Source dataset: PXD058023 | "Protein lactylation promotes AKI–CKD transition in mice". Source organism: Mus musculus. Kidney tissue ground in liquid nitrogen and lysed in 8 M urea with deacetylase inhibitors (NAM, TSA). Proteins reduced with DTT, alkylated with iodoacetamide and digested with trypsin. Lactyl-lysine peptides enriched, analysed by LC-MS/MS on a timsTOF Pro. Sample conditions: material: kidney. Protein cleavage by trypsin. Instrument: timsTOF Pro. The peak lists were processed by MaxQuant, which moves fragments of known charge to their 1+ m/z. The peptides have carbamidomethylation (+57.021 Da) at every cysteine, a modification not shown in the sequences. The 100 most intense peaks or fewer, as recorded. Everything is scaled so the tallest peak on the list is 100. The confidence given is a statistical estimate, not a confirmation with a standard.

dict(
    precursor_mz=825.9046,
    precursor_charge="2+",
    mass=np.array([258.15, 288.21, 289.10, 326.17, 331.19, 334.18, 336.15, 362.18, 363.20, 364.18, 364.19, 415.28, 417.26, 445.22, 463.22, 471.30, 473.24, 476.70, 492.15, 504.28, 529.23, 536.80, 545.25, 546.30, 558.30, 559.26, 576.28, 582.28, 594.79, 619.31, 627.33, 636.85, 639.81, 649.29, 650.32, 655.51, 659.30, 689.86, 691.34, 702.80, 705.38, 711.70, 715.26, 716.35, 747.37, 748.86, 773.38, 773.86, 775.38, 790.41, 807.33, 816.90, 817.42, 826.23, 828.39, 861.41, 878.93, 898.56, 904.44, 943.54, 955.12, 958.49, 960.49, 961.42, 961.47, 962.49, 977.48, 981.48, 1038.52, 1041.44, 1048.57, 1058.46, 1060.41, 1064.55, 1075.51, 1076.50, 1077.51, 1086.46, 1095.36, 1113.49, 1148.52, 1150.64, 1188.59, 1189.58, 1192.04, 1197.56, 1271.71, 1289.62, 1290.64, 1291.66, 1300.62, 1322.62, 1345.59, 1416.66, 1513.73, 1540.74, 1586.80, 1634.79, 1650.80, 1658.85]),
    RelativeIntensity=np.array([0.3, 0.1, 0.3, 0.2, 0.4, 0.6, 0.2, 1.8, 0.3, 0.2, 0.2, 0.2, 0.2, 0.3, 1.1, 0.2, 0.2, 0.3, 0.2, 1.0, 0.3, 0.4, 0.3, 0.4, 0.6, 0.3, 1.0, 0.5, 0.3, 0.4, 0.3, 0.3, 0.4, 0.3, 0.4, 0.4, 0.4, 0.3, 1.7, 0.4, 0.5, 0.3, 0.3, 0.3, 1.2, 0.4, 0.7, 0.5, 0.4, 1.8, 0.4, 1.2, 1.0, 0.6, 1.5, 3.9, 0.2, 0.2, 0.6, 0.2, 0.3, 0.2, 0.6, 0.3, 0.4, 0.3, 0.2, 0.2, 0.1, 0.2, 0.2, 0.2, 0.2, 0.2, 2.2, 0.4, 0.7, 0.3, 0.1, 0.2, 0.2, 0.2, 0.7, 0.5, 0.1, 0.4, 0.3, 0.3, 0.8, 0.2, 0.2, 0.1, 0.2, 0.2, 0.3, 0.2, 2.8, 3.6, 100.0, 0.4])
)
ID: M[Oxidation]K[hydroxyisobutyryl]TLDVNQDSELR
Estimated probability: 40%
Other candidates: n/a
Measured neutral mass: 1649.795 Da
Identified fragments:
288.21,y2
334.18,a2
362.18,b2
445.22,b3-H2O
463.22,b3
504.28,y4
558.30,b4-H2O
594.79,y10^2+
619.31,y5
627.33,b5-CH4SO
691.34,b5
747.37,y6
773.38,b6-NH3
790.41,b6
816.90,precursor-H2O^2+
861.41,y7
904.44,b7
960.49,y8
1075.51,y9
1188.59,y10
1289.62,y11
1345.59,b11-H2O
1650.80,precursor